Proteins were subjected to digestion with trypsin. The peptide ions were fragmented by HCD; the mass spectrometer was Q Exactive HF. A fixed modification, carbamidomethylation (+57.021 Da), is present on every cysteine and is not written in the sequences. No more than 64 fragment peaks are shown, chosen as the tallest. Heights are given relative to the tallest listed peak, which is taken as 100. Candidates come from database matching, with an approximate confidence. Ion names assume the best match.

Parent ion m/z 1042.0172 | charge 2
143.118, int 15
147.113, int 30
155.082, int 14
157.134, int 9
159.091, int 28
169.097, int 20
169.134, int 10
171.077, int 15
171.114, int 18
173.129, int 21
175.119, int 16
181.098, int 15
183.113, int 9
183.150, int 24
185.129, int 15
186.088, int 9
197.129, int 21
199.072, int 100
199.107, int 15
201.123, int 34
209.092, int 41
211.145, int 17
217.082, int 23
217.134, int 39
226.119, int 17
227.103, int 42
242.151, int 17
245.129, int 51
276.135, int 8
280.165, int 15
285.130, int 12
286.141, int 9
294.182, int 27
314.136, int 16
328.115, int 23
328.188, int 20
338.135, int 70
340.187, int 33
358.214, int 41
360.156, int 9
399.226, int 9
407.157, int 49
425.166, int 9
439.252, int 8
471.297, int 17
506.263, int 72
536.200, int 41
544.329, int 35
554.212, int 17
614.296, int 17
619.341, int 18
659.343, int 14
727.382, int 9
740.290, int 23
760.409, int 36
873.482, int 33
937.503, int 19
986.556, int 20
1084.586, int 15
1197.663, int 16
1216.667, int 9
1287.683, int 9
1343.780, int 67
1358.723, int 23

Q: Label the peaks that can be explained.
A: 147.11 -> y1 | 159.09 -> W immonium | 181.10 -> a2 | 209.09 -> b2 | 314.14 -> internal PES | 338.14 -> b3 | 358.21 -> internal PFL | 407.16 -> b4-H2O | 425.17 -> b4 | 471.30 -> internal PFLI | 536.20 -> b5-H2O | 544.33 -> y4 | 554.21 -> b5 | 659.34 -> y5 | 740.29 -> b6 | 760.41 -> y6 | 873.48 -> y7 | 986.56 -> y8 | 1343.78 -> y11

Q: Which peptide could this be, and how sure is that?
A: {"(pyro)-QPESEWPFLIITDHFLK": 0.98}

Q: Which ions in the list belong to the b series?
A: b2, b3, b4, b5 and b6.

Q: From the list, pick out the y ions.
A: y1, y4, y5, y6, y7, y8 and y11.

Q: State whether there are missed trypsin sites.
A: Count: 0.

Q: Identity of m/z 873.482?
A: The ion at m/z 873.482 is y7, corresponding to the last 7 residues (ITDHFLK), charge 1+.